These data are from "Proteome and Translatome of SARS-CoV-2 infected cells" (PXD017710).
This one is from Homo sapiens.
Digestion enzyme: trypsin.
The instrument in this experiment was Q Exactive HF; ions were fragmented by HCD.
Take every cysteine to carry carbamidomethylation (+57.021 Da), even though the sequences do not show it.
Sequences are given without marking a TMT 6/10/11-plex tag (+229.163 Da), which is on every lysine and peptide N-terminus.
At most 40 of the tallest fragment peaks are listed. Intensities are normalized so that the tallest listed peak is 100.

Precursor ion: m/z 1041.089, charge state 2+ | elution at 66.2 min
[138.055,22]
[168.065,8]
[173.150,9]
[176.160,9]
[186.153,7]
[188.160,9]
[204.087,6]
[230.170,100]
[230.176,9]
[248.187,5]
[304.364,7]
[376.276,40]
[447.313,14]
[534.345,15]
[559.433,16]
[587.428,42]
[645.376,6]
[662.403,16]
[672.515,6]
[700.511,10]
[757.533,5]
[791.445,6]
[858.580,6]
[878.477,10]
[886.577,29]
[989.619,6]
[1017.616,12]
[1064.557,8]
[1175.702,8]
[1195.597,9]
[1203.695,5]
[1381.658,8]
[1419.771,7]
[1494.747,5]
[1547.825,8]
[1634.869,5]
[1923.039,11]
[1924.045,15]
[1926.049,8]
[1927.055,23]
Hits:
1. KLGEMWSEQSAK - 99%
PTMs: only the fixed ones
Monoisotopic mass: 2080.1595 Da
Bonds covered: 11 of 11
Protein's organism: Homo sapiens
Measured neutral mass: 2080.163 Da
Stretches of unproven order: none
Peak annotations:
230.17: tag ion
376.28: y1
447.31: y2
534.35: y3
559.43: a1
587.43: b1
645.38: y4-NH3
662.40: y4
672.52: a2
700.51: b2
757.53: b3
791.45: y5
858.58: a4
878.48: y6
886.58: b4
989.62: a5
1017.62: b5
1064.56: y7
1175.70: a6
1195.60: y8
1203.70: b6
1381.66: y10
1419.77: b8
1494.75: y11
1547.83: b9
1634.87: b10